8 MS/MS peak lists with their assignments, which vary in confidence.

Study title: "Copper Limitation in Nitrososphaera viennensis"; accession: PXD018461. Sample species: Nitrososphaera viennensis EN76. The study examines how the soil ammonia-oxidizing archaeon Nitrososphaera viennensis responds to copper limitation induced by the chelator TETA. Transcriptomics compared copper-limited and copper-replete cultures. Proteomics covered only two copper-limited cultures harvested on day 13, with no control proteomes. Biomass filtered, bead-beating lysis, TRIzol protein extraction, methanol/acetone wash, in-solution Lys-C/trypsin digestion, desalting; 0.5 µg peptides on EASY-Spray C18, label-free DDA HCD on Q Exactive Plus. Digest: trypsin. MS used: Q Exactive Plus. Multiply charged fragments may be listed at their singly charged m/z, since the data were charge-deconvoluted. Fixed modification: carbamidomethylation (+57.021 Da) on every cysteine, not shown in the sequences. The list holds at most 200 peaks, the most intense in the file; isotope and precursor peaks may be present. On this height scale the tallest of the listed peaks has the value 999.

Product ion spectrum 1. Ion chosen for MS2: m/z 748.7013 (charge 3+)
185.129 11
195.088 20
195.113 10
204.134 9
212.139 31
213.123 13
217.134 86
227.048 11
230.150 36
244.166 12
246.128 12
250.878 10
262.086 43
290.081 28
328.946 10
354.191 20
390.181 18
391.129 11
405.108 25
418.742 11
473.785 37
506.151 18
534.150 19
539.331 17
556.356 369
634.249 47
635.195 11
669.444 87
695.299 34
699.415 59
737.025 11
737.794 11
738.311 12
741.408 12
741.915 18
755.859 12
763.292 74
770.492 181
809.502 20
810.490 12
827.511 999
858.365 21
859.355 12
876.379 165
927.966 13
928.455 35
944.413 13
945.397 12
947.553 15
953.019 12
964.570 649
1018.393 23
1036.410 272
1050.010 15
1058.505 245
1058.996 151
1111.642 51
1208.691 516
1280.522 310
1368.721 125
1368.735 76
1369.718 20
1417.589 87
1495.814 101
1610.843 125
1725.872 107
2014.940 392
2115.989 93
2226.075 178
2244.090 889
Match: KTCEDELCPFHGTLPVRGK, 0.99
Modified residues: only the fixed ones | Molecular formula: C96H154N28O30S2 | Monoisotopic mass: 2243.0827 Da | Backbone bonds with an ion: 15 of 18 | Order not fixed by the main ion series: P15-R17, G18-K19
Assigned peaks: [(195.088, "HG internal"), (204.134, "y2"), (212.139, "b2-18"), (213.123, "b2-17"), (230.150, "b2"), (262.086, "TC internal"), (290.081, "CE internal"), (390.181, "b3"), (391.129, "TCE internal"), (405.108, "CED internal"), (473.785, "y9-18^2+"), (534.150, "CEDE internal"), (539.331, "y5-17"), (556.356, "y5"), (634.249, "b5"), (669.444, "y6"), (741.408, "y13^2+"), (741.915, "y13^2+ iso1"), (763.292, "b6"), (770.492, "y7"), (809.502, "y8-18"), (810.490, "y8-17"), (827.511, "y8"), (858.365, "b7-18"), (859.355, "b7-17"), (876.379, "b7"), (927.966, "y16^2+"), (947.553, "y9-17"), (964.570, "y9"), (1018.393, "b8-18"), (1036.410, "b8"), (1058.505, "y18^2+"), (1111.642, "y10"), (1208.691, "y11"), (1280.522, "b10"), (1368.721, "y12"), (1369.718, "y12 iso1"), (1417.589, "b11"), (1610.843, "y14"), (1725.872, "y15"), (2014.940, "y17"), (2115.989, "y18"), (2244.090, "parent")]

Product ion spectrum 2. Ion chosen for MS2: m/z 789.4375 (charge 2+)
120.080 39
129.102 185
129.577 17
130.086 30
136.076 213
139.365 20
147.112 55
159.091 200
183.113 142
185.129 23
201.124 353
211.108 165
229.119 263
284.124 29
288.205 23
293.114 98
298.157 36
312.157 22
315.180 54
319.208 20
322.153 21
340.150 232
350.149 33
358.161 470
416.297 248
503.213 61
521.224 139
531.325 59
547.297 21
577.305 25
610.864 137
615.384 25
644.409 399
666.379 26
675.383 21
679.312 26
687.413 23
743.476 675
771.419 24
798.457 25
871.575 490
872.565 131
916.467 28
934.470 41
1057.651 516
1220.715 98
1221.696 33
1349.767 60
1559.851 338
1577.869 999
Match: EVEYWKVLDRIK, 0.99
Modified residues: none | Molecular formula: C74H116N18O20 | Monoisotopic mass: 1576.8613 Da | Backbone bonds with an ion: 9 of 11 | Order not fixed by the main ion series: E1-V2, R10-I11
Assigned peaks: [(129.102, "y1-18"), (130.086, "y1-17"), (136.076, "Imm-Y"), (147.112, "y1"), (159.091, "Imm-W"), (201.124, "a2"), (211.108, "b2-18"), (229.119, "b2"), (293.114, "EY internal"), (315.180, "WK internal"), (322.153, "YW-28 internal"), (340.150, "b3-18"), (350.149, "YW internal"), (358.161, "b3"), (416.297, "y3"), (503.213, "b4-18"), (521.224, "b4"), (531.325, "y4"), (610.864, "y9^2+"), (644.409, "y5"), (666.379, "y10-18^2+"), (675.383, "y10^2+"), (743.476, "y6"), (871.575, "y7"), (934.470, "b7"), (1057.651, "y8"), (1220.715, "y9"), (1349.767, "y10"), (1577.869, "parent")]

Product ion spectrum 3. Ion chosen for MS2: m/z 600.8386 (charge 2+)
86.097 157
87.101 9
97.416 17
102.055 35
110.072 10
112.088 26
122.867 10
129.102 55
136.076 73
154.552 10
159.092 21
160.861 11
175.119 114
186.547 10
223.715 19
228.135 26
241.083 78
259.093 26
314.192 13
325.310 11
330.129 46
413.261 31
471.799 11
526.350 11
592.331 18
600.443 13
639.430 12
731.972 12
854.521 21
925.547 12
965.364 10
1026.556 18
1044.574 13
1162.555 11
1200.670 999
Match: [+42.0106]-SEASQLLVRR, 0.90
Modified residues: acetylation on the N-terminus | Molecular formula: C50H89N17O17 | Monoisotopic mass: 1199.6622 Da | Backbone bonds with an ion: 3 of 9 | Order not fixed by the main ion series: S1-E2, S4-R9
Assigned peaks: [(86.097, "Imm-L/I"), (87.101, "Imm-L/I iso1"), (102.055, "a1"), (112.088, "Imm-R-17"), (175.119, "y1"), (241.083, "b2-18"), (259.093, "b2"), (314.192, "y2-17"), (330.129, "b3"), (413.261, "y3-17"), (471.799, "y8^2+"), (526.350, "y4-17"), (592.331, "parent-17^2+"), (639.430, "y5-17"), (854.521, "y7-17"), (925.547, "y8-17"), (1026.556, "b9"), (1200.670, "parent")]

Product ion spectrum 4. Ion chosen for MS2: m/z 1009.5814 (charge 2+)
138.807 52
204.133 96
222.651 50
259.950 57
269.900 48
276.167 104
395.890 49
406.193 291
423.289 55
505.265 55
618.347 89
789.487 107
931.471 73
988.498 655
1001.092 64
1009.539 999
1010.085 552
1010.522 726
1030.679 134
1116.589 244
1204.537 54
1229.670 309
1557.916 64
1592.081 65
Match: KYGITILLKGPTDIVSDGK, 0.90
Modified residues: none | Molecular formula: C92H156N22O28 | Monoisotopic mass: 2017.1459 Da | Backbone bonds with an ion: 8 of 18 | Order not fixed by the main ion series: K1-L7, P11-D13, S16-D17, G18-K19
Assigned peaks: [(204.133, "y2"), (406.193, "y4"), (505.265, "y5"), (618.347, "y6"), (789.487, "b7"), (931.471, "y9"), (988.498, "y10"), (1030.679, "b9"), (1116.589, "y11"), (1229.670, "y12")]

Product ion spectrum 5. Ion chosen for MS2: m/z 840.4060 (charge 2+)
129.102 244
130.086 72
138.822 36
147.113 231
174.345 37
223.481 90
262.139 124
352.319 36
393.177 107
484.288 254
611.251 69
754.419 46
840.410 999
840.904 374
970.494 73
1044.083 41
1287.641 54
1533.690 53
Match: RVLDGNVSEVSMMDK, 0.99
Modified residues: none | Molecular formula: C68H118N20O25S2 | Monoisotopic mass: 1678.8018 Da | Backbone bonds with an ion: 7 of 14 | Order not fixed by the main ion series: R1-D4, G5-V7, S8-E9, S11-M12
Assigned peaks: [(129.102, "y1-18"), (130.086, "y1-17"), (147.113, "y1"), (262.139, "y2"), (393.177, "y3"), (484.288, "b4"), (611.251, "y5"), (754.419, "b7"), (840.410, "parent^2+"), (840.904, "parent^2+ iso1"), (970.494, "b9"), (1287.641, "b12"), (1533.690, "b14")]

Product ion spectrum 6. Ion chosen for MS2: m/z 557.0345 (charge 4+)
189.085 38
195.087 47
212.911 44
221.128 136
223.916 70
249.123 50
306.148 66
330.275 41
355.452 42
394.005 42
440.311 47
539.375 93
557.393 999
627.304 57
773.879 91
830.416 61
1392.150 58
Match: LGFTFLGHVVGYDIDMERR, 0.60 or other, 0.40
Assigned peaks: [(627.304, "y10^2+"), (773.879, "y13^2+"), (830.416, "y14^2+")]

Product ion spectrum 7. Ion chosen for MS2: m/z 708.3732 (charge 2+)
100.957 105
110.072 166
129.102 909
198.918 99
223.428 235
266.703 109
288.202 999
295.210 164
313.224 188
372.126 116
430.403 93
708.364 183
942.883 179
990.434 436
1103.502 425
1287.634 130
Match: KAIIVDDEEDIR, 0.90
Modified residues: none | Molecular formula: C60H102N16O23 | Monoisotopic mass: 1414.7304 Da | Backbone bonds with an ion: 4 of 11 | Order not fixed by the main ion series: A2-I3, V5-D10, I11-R12
Assigned peaks: [(288.202, "y2"), (295.210, "b3-18"), (313.224, "b3"), (990.434, "y8"), (1103.502, "y9"), (1287.634, "y11")]

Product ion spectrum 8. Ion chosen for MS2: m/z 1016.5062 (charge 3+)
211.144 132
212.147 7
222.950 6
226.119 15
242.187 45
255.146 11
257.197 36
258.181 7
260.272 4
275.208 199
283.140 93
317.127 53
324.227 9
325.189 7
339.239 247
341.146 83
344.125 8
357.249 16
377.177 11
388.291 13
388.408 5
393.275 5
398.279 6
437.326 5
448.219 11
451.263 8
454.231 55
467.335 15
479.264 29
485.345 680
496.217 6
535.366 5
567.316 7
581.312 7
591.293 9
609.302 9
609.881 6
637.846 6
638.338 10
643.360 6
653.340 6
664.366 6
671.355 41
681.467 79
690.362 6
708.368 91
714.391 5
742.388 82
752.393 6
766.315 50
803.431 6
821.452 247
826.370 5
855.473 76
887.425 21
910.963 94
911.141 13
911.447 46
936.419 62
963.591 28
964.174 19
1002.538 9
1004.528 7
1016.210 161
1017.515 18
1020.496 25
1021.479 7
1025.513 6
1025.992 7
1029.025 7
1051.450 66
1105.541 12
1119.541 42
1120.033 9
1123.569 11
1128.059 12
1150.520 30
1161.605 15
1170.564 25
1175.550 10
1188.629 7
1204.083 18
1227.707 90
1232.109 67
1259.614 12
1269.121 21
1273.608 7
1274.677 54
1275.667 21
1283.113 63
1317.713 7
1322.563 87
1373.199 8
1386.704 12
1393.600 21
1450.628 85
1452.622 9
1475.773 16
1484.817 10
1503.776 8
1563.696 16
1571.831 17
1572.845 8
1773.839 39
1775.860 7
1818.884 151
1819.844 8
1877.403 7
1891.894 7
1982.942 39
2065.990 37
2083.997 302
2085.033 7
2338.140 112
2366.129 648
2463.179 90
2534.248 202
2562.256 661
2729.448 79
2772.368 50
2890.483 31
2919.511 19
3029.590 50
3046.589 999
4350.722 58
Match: HADATIVIPQDLPLLGAGDVDGICSAASDR, 0.90
Modified residues: only the fixed ones | Molecular formula: C129H211N37O46S | Monoisotopic mass: 3046.5030 Da | Backbone bonds with an ion: 16 of 29 | Order not fixed by the main ion series: H1-T5, P9-D11, P13-L14, G18-D19, G22-I23, C24-A26, S28-R30
Assigned peaks: [(377.177, "y3"), (448.219, "y4"), (496.217, "b5"), (591.293, "b6-18"), (609.302, "b6"), (637.846, "b12^2+"), (690.362, "b7-18"), (708.368, "b7"), (766.315, "y7"), (803.431, "b8-18"), (821.452, "b8"), (887.425, "y18^2+"), (936.419, "y9"), (1051.450, "y10"), (1150.520, "y11"), (1161.605, "b11"), (1170.564, "y23^2+"), (1274.677, "b12"), (1322.563, "y13"), (1393.600, "y14"), (1450.628, "y15"), (1484.817, "b14"), (1563.696, "y16"), (1773.839, "y18")]